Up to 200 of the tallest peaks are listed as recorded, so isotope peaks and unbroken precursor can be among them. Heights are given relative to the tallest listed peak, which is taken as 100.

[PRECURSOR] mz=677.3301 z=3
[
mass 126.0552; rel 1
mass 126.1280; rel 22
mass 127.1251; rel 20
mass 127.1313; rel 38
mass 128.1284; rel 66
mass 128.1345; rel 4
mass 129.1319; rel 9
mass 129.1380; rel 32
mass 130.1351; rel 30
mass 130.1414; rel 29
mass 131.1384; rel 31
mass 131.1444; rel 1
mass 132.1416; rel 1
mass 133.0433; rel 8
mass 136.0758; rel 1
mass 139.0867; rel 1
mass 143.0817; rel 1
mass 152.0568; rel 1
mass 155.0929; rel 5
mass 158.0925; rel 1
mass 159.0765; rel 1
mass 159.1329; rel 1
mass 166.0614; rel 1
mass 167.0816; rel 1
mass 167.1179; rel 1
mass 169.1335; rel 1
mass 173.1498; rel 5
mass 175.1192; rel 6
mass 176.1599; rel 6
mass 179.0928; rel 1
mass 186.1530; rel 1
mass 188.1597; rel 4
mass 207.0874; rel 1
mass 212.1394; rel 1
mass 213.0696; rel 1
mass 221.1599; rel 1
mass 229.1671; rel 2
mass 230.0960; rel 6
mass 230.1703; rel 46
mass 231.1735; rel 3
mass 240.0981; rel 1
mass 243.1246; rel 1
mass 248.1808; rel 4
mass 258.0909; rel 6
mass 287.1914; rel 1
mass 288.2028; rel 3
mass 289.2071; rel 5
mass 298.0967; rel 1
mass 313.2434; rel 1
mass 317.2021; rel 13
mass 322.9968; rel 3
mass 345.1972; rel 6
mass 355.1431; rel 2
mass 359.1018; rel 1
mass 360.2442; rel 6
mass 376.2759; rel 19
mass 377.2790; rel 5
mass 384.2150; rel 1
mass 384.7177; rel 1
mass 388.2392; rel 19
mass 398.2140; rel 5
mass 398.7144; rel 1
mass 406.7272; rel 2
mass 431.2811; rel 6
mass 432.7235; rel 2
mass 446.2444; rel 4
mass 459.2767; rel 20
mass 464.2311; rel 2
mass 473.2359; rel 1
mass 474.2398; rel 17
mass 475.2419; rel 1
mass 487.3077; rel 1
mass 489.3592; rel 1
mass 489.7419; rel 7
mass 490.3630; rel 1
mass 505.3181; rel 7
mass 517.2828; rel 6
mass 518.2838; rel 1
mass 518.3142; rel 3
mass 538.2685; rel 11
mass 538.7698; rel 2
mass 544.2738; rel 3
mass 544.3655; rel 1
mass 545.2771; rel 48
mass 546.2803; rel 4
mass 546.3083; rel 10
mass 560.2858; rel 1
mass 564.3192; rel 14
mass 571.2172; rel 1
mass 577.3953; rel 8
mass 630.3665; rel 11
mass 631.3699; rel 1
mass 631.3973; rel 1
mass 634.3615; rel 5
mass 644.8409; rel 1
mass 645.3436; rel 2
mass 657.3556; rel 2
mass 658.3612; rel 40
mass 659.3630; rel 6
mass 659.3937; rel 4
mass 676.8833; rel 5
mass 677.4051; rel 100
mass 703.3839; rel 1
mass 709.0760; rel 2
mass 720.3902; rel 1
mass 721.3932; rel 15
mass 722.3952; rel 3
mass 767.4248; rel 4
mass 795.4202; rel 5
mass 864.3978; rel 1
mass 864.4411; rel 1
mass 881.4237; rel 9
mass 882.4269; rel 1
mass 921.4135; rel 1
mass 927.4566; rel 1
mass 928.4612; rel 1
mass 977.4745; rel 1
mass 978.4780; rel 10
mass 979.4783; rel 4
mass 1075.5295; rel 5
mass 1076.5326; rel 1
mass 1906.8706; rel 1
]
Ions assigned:
376.2759 → y1 +K[TMT6plex]
505.3181 → y2 +E
634.3615 → y3 +E
721.3932 → y4 +S
881.4237 → y5 +C[Carbamidomethyl]
978.4780 → y6 +P
489.7419 → y6++
1075.5295 → y7 +P
538.2685 → y7++
345.1972 → b1 +[TMT6plex]-D
474.2398 → b2 +E
545.2771 → b3 +A
658.3612 → b4 +I
795.4202 → b5 +H
398.2140 → b5++
487.3077 → y2-H2O
703.3839 → y4-H2O
864.3978 → y5-NH3
317.2021 → a1
446.2444 → a2
517.2828 → a3
630.3665 → a4
767.4248 → a5
230.0960 → C[Carbamidomethyl]P-CO internal
258.0909 → C[Carbamidomethyl]P internal
298.0967 → HC[Carbamidomethyl] internal
355.1431 → C[Carbamidomethyl]PP internal
571.2172 → PPC[Carbamidomethyl]SE internal
133.0433 → immonium C(cam)
230.1703 → tag ion
126.1280 → tag reporter
127.1251 → tag reporter
127.1313 → tag reporter
128.1284 → tag reporter
128.1345 → tag reporter
129.1319 → tag reporter
129.1380 → tag reporter
130.1351 → tag reporter
130.1414 → tag reporter
131.1384 → tag reporter
131.1444 → tag reporter
132.1416 → tag reporter isotope
231.1735 → tag ion isotope
377.2790 → y1 isotope
398.7144 → b5++ isotope
475.2419 → b2 isotope
518.2838 → a3 isotope
538.7698 → y7++ isotope
546.2803 → b3 isotope
631.3699 → a4 isotope
659.3630 → b4 isotope
722.3952 → y4 isotope
882.4269 → y5 isotope
979.4783 → y6 isotope
1076.5326 → y7 isotope
Ranked matches:
#1 [TMT6plex]-DEAIHC[Carbamidomethyl]PPC[Carbamidomethyl]SEEK[TMT6plex] (prob. 99%)
Modified residues: a TMT 6/10/11-plex tag on the N-terminus, carbamidomethylation on C6, carbamidomethylation on C9 and a TMT 6/10/11-plex tag on K13
Elemental formula: C79[13C]8H138N20[15N]2O29S2
Protein: Insulin-like growth factor-binding protein 4 (Igfbp4, P47879)
Taxon: Mus musculus
Cleavage: one end was not made by the enzyme

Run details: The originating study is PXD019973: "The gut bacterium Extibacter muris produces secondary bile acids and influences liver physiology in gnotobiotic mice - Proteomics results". Origin (species): Mus musculus. Sample conditions: material: liver. Protease: trypsin. Instrument used: Q Exactive HF.